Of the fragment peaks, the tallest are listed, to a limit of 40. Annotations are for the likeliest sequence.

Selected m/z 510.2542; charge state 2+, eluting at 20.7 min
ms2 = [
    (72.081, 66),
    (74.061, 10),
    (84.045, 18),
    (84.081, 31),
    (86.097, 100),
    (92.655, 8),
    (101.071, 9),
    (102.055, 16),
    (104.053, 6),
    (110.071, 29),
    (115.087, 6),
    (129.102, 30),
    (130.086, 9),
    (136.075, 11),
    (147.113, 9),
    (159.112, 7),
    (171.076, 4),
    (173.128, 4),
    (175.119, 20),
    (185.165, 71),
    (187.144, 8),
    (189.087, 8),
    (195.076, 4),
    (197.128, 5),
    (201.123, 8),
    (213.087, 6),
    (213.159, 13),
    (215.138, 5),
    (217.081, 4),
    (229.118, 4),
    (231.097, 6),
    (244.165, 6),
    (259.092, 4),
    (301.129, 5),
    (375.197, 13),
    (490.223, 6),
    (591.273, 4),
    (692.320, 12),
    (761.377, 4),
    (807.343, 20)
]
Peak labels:
72.08 → imm. V
74.06 → imm. T
84.05 → imm. E-18
86.10 → imm. L/I
102.06 → imm. E
175.12 → y1
185.17 → a2
189.09 → DT-28 internal
201.12 → ID-28 internal
213.16 → b2
217.08 → DT internal
229.12 → ID internal
375.20 → y3
490.22 → y4
591.27 → y5
692.32 → y6
807.34 → y7
Candidate sequences:
#1 VIDTTDAER (0.99)
Mods: none
Molecular formula: C41H70N12O18
Theoretical neutral mass: 1018.4931 Da
Precursor mass error: +0.7 ppm
Bonds covered: 6 of 8
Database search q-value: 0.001
Source protein: Phosphoacetylglucosamine mutase (PGM3, A0A671WXV4)
Position in protein: 469-477
Stretches of unproven order: V1-I2, A7-E8

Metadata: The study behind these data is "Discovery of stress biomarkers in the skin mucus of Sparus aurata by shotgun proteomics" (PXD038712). Sample species: Sparus aurata. Sample conditions: material: skin mucus; treatment: hypoxia. Proteins were digested with trypsin. Acquisition instrument: Q Exactive.